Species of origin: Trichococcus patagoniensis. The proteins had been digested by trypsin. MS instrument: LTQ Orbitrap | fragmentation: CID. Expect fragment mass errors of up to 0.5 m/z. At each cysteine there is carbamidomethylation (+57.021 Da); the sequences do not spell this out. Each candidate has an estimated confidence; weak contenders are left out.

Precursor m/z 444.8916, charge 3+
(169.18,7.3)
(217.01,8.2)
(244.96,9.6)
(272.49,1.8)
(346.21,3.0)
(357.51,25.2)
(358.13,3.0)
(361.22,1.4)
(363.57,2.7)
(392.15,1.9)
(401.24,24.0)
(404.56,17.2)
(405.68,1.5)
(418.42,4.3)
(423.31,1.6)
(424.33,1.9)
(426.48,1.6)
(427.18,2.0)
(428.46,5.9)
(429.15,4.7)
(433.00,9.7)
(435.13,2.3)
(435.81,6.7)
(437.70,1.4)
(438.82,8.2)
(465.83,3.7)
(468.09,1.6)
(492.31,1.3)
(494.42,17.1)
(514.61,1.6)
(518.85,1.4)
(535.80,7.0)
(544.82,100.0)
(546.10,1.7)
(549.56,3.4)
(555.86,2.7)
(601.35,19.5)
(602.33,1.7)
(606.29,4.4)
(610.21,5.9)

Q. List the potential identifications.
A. {"LMTGEEKPQSGR": "near certain"}

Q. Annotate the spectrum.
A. 544.82 is y10++, 401.24 is y7++, 601.35 is y11-H2O++, 494.42 is y9++, 244.96 is b2, 217.01 is a2, 610.21 is y11++, 429.15 is y4-H2O, 465.83 is y8++, 346.21 is b3

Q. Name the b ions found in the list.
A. b2 and b3.